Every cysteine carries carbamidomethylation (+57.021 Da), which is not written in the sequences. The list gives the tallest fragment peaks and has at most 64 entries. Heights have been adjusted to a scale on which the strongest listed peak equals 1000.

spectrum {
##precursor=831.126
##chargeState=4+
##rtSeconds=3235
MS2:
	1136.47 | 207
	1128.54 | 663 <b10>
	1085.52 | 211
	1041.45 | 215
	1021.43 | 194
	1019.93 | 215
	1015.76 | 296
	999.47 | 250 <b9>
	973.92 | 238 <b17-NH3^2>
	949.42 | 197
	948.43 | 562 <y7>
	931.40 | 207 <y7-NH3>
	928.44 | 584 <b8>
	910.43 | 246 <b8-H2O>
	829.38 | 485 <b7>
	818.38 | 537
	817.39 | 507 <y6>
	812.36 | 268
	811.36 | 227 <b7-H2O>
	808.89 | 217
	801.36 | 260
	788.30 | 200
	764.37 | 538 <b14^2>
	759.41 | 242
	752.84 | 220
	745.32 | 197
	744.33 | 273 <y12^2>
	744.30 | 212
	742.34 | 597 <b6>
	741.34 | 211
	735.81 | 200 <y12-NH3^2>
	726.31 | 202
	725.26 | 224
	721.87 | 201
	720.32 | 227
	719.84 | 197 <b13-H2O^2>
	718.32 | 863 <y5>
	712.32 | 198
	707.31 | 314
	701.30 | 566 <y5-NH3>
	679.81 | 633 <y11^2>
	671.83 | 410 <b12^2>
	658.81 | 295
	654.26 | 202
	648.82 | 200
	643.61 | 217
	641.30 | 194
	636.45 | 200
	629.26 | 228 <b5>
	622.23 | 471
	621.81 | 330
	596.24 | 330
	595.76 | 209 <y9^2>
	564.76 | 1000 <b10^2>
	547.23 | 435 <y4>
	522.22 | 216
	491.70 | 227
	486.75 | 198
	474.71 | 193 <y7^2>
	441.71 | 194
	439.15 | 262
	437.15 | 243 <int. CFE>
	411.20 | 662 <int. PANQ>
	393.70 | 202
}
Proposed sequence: AYHEQLSVAEITNACFEPANQMVK[Carbamyl]CDPR
Confidence: high, 90%
Formula: C140H217N41O47S3
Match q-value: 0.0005
Measured neutral mass: 3320.475 Da
Order not fixed by the main ion series: A1-Q5, I11-T12, N13-A14, C15-F16, P18-A19, N20-Q21, C25-R28

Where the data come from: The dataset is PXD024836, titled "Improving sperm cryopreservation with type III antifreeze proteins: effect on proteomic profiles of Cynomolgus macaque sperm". Sample conditions: organism: Macaca fascicularis; material: sperm. The protein sample was treated with trypsin for digestion. Instrument for these spectra: timsTOF Pro.